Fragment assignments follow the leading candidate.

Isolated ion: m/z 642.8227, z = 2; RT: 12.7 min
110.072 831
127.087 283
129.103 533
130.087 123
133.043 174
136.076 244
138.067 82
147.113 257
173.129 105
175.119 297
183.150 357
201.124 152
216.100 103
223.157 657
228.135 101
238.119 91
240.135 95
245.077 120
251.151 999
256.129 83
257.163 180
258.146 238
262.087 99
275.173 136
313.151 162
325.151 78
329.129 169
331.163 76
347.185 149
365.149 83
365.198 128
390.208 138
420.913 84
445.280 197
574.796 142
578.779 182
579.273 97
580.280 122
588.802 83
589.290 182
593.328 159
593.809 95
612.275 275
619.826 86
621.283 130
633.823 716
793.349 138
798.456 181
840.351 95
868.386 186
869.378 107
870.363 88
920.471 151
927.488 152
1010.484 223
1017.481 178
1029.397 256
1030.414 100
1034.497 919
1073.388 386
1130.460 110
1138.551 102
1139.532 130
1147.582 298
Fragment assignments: nothing assigned
Putative peptide: not identified
Precursor neutral mass: 1283.631 Da

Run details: Sample species: Homo sapiens. The sample: material: sperm; extract: acid-extracted protamines, gel bands of protamine 1 and 2. Proteolytic enzyme: trypsin. Acquisition instrument: Orbitrap Fusion Lumos.